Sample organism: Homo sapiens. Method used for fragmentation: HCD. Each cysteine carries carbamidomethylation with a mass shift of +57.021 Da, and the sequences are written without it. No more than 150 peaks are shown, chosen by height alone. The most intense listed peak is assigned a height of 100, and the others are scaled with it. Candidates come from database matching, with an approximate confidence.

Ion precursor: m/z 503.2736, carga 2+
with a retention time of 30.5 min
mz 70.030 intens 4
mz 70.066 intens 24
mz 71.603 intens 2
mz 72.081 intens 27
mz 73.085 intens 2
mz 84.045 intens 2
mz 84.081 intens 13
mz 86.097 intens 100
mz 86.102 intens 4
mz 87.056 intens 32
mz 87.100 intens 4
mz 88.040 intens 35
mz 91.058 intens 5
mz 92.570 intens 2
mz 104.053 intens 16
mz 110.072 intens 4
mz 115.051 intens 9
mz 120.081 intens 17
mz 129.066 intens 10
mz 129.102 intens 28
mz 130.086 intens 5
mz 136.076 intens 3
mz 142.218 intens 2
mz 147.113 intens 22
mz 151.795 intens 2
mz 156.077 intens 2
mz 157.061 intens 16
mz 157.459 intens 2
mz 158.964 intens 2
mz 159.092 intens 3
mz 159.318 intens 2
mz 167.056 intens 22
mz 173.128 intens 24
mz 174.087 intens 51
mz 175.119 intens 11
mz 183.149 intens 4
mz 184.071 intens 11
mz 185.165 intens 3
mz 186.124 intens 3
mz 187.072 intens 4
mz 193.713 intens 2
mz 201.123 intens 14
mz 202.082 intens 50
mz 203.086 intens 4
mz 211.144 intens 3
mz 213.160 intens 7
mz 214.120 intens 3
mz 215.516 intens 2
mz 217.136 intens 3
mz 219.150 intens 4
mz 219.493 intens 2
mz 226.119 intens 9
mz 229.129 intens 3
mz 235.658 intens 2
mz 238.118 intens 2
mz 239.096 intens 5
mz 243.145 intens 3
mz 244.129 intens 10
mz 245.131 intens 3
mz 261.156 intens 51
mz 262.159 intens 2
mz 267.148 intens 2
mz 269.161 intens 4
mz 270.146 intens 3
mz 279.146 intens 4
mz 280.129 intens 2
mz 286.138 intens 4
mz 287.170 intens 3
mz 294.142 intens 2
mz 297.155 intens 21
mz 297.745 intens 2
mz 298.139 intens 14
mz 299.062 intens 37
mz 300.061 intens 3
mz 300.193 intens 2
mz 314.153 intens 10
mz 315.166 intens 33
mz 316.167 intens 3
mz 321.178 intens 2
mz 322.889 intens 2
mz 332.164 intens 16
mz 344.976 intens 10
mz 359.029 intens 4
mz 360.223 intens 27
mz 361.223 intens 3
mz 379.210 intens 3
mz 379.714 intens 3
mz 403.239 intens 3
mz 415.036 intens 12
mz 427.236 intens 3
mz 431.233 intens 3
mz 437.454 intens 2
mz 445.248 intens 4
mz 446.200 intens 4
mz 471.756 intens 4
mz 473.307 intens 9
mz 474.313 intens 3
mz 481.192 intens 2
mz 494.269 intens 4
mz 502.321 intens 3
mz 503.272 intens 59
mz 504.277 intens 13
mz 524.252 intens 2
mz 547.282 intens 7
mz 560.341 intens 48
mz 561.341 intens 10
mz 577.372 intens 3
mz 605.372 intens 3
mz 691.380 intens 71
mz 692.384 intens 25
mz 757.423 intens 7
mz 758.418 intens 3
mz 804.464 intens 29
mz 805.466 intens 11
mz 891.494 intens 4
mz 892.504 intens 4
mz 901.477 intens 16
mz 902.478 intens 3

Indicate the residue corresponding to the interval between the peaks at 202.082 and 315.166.
The spacing of 113.084 matches leucine or isoleucine (L/I), whose residue mass is 113.084.

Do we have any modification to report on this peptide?
None to report.

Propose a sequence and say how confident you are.
1. NSLMSLVNK | very strong, 99%

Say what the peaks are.
86.097 [immonium L/I] | 691.380 [y6] | 503.272 [parent^2+] | 174.087 [a2] | 261.156 [y2] | 202.082 [b2] | 560.341 [y5] | 315.166 [b3] | 87.056 [a1] | 804.464 [y7] | 129.102 [y1-18] | 360.223 [y3] | 72.081 [immonium V] | 692.384 [y6 isotope] | 173.128 [int SL-28] | 147.113 [y1] | 297.155 [b3-18] | 332.164 [int SLM] | 104.053 [immonium M] | 201.123 [int SL] | 298.139 [b3-17] | 84.081 [immonium K-17] | 184.071 [b2-18] | 805.466 [y7 isotope] | 314.153 [int SLM-18] | 561.341 [y5 isotope] | 244.129 [y2-17] | 473.307 [y4] | 213.160 [int LV] | 130.086 [y1-17] | 494.269 [parent-18^2+] | 87.100 [immonium L/I isotope] | 891.494 [y8] | 445.248 [int LMSL] | 892.504 [y8 isotope] | 203.086 [b2 isotope] | 217.136 [int LM-28] | 186.124 [int VN-28] | 361.223 [y3 isotope] | 185.165 [int LV-28] | 474.313 [y4 isotope] | 214.120 [int VN] | 316.167 [b3 isotope] | 245.131 [int LM] | 431.233 [int MSLV] | 287.170 [a3] | 243.145 [y2-18] | 300.193 [int SLV] | 262.159 [y2 isotope] | 73.085 [immonium V isotope]

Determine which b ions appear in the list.
b2 and b3.